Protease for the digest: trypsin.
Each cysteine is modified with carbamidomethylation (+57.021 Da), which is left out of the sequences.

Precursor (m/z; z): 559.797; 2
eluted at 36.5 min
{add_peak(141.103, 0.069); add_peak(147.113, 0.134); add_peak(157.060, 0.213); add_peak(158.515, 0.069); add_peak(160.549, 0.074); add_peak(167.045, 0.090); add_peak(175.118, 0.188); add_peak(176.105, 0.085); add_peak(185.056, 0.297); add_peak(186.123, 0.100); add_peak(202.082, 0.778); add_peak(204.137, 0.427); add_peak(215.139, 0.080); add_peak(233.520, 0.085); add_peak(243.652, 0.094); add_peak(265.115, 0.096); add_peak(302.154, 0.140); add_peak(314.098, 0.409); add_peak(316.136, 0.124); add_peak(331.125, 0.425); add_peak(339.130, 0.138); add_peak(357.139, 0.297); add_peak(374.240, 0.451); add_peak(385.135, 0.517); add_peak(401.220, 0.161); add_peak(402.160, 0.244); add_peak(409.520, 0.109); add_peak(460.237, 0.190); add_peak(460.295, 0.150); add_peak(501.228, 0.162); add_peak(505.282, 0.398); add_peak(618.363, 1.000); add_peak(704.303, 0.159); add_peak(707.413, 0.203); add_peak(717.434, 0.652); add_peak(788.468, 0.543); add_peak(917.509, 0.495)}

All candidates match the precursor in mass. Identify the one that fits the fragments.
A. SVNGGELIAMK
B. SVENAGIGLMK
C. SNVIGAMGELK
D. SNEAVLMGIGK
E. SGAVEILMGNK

It's D: SNEAVLMGIGK.

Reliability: 0.99
Peak annotations: 147.113 = y1 | 185.056 = b2-NH3 | 186.123 = y2-H2O | 202.082 = b2 | 204.137 = y2 | 302.154 = int LMG | 314.098 = b3-NH3 | 331.125 = b3 | 374.240 = y4 | 385.135 = b4-NH3 | 401.220 = int VLMG | 402.160 = b4 | 501.228 = b5 | 505.282 = y5 | 618.363 = y6 | 717.434 = y7 | 788.468 = y8 | 917.509 = y9